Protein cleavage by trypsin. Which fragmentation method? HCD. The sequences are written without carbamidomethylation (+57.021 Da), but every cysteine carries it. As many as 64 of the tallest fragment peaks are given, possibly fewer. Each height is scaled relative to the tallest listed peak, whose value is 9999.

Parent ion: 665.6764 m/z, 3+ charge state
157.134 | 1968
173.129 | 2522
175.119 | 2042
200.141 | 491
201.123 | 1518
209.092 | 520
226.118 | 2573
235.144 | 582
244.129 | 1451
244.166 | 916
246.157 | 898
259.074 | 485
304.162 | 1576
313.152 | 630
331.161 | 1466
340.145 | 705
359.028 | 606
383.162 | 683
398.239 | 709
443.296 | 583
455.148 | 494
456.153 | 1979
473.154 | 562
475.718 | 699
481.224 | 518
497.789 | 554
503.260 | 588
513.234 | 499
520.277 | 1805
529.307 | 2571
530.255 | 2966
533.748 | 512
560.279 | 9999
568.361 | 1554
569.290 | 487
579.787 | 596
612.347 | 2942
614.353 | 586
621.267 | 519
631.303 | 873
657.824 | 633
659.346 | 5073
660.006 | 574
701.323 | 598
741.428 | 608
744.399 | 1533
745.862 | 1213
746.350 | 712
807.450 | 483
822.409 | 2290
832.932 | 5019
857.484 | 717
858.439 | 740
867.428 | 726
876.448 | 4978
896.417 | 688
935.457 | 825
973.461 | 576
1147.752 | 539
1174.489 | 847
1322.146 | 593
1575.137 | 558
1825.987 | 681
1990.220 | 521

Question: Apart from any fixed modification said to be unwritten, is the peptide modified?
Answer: No modification to report.

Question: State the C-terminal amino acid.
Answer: Residue: arginine (R).

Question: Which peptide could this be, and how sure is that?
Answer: DKSPVREPIDNLTPEER
Reliability: high, 99%

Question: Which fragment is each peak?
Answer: [(175.119, "y1"), (226.118, "b2-H2O"), (244.129, "b2"), (304.162, "y2"), (313.152, "b3-H2O"), (331.161, "b3"), (513.234, "y4-NH3"), (530.255, "y4"), (631.303, "y5"), (660.006, "p-NH3^3"), (832.932, "y14^2"), (858.439, "y7"), (876.448, "y15^2"), (973.461, "y8")]